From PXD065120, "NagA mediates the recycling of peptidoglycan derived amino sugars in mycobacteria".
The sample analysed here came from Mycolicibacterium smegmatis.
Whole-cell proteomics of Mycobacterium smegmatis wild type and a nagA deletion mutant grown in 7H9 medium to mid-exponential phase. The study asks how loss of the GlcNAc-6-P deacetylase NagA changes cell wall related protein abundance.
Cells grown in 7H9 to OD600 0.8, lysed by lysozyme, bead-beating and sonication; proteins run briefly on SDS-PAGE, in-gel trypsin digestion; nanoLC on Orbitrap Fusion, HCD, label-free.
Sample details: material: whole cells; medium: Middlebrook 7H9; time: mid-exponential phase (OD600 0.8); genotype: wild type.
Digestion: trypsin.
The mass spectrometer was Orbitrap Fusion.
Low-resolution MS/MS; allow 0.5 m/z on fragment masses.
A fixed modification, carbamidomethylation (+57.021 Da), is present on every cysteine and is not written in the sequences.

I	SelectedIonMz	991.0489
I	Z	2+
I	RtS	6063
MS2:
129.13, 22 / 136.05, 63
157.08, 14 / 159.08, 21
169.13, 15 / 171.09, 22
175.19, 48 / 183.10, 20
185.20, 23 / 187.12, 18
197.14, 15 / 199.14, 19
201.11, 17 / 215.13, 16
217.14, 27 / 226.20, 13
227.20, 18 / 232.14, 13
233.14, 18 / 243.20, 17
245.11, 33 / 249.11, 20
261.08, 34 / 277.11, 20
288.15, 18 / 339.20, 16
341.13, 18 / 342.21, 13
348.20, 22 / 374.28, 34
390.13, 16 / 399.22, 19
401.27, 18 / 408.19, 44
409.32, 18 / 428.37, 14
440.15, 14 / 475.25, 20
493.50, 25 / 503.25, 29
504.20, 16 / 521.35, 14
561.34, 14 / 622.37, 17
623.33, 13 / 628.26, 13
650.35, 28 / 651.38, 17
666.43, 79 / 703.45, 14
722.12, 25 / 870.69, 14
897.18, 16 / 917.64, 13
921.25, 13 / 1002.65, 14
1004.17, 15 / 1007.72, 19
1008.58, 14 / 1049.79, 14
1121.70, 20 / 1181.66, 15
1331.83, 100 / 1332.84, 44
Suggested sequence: FPYLEPLNHLQVELLR
ID confidence: near certain
Explained intensity: 49%
Backbone bonds with an ion: 11 of 15
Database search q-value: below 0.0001
Protein: Phosphoenolpyruvate carboxylase (ppc, A0QWX4)
Species: Mycolicibacterium smegmatis
Observed mass: 1980.083 Da
Order not shown by the fragments: P6-L7, L10-E13
Peak labels: imm. Y at 136.05, y1-H2O at 157.08, y1 at 175.19, a2 at 217.14, b2-H2O at 227.20, b2 at 245.11, y2 at 288.15, b3-H2O at 390.13, y3 at 401.27, b3 at 408.19, b4-H2O at 503.25, b4 at 521.35, y9++ at 561.34, a5 at 622.37, b5 at 650.35, y11++ at 666.43, y7 at 870.69, y15++ at 917.64, y8 at 1007.72, y8 isotope at 1008.58, y9 at 1121.70, y11 at 1331.83, y11 isotope at 1332.84